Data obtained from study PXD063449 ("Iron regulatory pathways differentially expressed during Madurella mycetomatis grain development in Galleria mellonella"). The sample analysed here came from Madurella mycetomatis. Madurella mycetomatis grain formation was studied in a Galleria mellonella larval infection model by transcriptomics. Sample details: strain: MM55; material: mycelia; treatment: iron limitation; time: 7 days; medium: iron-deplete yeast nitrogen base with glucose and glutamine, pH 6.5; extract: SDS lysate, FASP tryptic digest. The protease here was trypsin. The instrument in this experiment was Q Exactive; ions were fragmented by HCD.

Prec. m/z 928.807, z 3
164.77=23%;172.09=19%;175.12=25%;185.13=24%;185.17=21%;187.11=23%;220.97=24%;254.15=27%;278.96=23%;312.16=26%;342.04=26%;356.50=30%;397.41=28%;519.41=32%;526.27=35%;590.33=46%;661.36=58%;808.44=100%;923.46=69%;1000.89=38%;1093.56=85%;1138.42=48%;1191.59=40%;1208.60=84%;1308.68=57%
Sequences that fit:
- ALSLGTNASFSVESLVDGLDFASTINR	very likely
Bonds covered: 8 of 26 | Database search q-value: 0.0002 | Measured neutral mass: 2783.399 Da | Order not shown by the fragments: A1-L2, S3-V16, G18-L19, S23-N26
Marked peaks:
y1: 175.12
b2: 185.13
int SV: 187.11
b3-H2O: 254.15
y5: 590.33
y6: 661.36
y7: 808.44
y8: 923.46
y10: 1093.56
y23-H2O^2: 1191.59
y11: 1208.60